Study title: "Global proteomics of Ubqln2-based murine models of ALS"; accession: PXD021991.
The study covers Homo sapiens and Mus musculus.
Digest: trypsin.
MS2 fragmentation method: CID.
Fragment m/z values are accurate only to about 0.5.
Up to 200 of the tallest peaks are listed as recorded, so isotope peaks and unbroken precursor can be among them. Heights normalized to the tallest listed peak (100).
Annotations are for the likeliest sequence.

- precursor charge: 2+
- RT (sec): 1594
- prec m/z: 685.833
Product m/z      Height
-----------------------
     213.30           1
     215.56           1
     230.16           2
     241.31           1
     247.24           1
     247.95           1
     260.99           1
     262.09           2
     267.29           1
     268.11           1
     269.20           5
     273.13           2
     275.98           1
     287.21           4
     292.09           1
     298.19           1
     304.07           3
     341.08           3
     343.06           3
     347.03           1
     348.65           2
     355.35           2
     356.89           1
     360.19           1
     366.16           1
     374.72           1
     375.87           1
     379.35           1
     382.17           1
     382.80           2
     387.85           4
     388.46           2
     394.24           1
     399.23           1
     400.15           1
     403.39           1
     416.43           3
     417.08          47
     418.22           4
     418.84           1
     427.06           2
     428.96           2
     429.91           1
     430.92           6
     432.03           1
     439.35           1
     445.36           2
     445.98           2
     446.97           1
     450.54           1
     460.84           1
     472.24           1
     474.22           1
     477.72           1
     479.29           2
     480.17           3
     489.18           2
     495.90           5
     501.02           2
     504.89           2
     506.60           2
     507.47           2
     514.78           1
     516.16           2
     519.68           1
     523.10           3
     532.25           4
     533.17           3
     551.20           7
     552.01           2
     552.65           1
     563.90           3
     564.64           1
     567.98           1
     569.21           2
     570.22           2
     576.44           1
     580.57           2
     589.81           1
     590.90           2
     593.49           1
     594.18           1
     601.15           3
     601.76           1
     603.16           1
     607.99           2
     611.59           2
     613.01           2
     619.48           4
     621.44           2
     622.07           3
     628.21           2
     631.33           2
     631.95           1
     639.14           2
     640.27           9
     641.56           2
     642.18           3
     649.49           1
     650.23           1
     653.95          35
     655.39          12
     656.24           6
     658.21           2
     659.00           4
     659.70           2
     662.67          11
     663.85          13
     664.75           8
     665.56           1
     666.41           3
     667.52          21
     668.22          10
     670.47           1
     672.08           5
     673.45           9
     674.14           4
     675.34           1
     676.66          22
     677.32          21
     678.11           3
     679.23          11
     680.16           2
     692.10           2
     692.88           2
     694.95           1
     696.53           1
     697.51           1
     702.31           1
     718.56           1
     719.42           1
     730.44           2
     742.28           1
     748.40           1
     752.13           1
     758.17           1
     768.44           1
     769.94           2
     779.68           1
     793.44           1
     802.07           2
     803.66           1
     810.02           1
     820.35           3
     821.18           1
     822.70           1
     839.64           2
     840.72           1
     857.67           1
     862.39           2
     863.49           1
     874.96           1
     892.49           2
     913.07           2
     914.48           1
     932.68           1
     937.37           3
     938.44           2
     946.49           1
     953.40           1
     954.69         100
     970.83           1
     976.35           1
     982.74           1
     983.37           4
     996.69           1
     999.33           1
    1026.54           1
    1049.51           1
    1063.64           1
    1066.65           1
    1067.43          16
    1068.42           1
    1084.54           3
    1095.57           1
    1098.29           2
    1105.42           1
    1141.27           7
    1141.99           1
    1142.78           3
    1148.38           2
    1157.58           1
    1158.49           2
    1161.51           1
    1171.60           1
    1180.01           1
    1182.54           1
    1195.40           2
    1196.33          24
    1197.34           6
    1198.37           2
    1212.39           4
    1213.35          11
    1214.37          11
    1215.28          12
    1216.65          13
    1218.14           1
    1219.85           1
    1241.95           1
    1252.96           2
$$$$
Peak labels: 304.07 y2; 417.08 y3; 418.22 y3 13C; 532.25 y4; 551.20 b3; 552.01 b3 13C; 674.14 y5-H2O; 675.34 y5-H2O 13C; 676.66 parent-H2O²⁺; 679.23 b4; 680.16 b4 13C; 820.35 y6; 821.18 y6 13C; 937.37 b6-NH3; 938.44 b6-NH3 13C; 983.37 y7; 1067.43 b7; 1068.42 b7 13C; 1196.33 b8; 1197.34 b8 13C
Possible sequences:
#1 [TMT6plex]-GTYQC[Carbamidomethyl]DLER	99%
Modifications: a TMT 6/10/11-plex tag on the N-terminus and carbamidomethylation on C5
Chemical formula: C54[13C]4H92N15[15N]O20S
Backbone bonds with an ion: 7 of 8
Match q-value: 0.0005
From protein: A-kinase anchor protein 13 (Akap13, E9Q394)
Residues: 2609-2617
Neutral mass: 1369.651 Da